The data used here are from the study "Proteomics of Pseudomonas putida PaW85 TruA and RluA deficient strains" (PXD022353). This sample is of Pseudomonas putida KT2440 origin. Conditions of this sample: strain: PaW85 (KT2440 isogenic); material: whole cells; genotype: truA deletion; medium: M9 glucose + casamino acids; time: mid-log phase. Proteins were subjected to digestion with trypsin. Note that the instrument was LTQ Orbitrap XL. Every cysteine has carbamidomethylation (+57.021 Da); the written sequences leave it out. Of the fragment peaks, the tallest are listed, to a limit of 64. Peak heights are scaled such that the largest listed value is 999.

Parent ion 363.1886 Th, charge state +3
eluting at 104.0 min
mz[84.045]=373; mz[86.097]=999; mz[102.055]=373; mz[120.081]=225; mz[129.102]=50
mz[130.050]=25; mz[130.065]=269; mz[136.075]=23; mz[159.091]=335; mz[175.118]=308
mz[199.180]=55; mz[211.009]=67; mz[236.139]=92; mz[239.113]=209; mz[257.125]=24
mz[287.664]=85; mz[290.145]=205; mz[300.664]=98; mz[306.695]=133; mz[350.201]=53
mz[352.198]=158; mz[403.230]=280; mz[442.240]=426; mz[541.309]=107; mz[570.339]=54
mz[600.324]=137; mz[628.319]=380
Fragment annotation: 84.045 is E-H2O immonium, 86.097 is L/I immonium, 102.055 is E immonium, 120.081 is F immonium, 175.118 is y1, 239.113 is b2, 290.145 is y2, 352.198 is b3, 403.230 is y3
Potential peptides:
* THLFGELDR: very high
Formula: C48H74N14O15
Calculated mass: 1086.5458 Da
Share of listed intensity explained: 57%
Cleavages seen: 5 of 8
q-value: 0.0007
Observed mass: 1086.544 Da
Residues whose order the peaks leave open: T1-H2, F4-E6